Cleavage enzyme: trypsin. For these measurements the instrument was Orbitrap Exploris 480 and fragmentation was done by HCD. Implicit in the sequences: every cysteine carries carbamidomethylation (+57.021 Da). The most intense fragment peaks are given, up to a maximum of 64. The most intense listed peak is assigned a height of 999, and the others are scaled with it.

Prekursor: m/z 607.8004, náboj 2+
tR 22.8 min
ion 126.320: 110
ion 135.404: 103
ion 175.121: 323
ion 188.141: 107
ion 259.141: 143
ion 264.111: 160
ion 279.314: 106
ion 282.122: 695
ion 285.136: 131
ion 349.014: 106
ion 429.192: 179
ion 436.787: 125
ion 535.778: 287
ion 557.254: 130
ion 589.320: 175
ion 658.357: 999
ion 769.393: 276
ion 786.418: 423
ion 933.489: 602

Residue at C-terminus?
Arginine, written R.

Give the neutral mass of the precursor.
Result 1213.586 Da; calc: (m/z − 1.00728) × 2.

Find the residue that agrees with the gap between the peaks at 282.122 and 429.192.
Gap: 147.070 | Match: phenylalanine (F) | Residue mass: 147.068

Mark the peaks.
  175.121 y1 +R
  658.357 y6
  786.418 y7 +Q
  933.489 y8 +F
  535.778 y9^2+ +H
  282.122 b3 +SGH
  429.192 b4 +F
  557.254 b5 +Q
  769.393 y7-NH3
  264.111 b3-H2O
  285.136 HF internal

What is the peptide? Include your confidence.
1. SGHFQPTEVGR [99%]

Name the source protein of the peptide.
U5 small nuclear ribonucleoprotein 200 kDa helicase (LOC113505650, A0A7E5WTU0), residues 979 to 989.

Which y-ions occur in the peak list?
y1, y6, y7, y8 and y9.

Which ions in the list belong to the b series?
b3, b4 and b5.